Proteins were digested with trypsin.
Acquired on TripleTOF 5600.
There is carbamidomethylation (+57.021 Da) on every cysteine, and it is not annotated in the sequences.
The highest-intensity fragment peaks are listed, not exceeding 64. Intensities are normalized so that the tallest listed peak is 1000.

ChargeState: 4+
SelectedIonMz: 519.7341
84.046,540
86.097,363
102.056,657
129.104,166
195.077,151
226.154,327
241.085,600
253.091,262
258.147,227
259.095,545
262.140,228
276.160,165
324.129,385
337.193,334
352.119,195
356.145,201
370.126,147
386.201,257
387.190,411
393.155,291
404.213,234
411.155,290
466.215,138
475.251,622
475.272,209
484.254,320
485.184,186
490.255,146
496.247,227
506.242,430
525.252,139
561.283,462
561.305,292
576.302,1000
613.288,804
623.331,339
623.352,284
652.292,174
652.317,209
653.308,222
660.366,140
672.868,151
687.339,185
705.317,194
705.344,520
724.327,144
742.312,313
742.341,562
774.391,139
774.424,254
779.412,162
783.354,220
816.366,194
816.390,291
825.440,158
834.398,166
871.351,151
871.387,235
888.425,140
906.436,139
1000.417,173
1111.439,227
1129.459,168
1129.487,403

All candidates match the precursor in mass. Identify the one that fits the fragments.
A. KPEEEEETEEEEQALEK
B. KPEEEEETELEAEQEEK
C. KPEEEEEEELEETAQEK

C, KPEEEEEEELEETAQEK. Number of matched b and y ions: 5 for A, 5 for B and 12 for C.

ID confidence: 99%
Annotation: 276.160 (y2 +EK); 404.213 (y3 +Q); 475.251 (y4 +A); 576.302 (y5 +T); 705.344 (y6 +E); 834.398 (y7 +E); 226.154 (b2 +KP); 613.288 (b5 +EEE); 742.312 (b6 +E); 871.351 (b7 +E); 1000.417 (b8 +E); 1129.459 (b9 +E); 129.104 (y1-H2O); 258.147 (y2-H2O); 386.201 (y3-H2O); 387.190 (y3-NH3); 687.339 (y6-H2O); 816.366 (y7-H2O); 337.193 (b3-H2O); 724.327 (b6-H2O); 1111.439 (b9-H2O); 356.145 (int. PEE); 84.046 (imm E-H2O); 86.097 (imm L/I); 102.056 (imm E)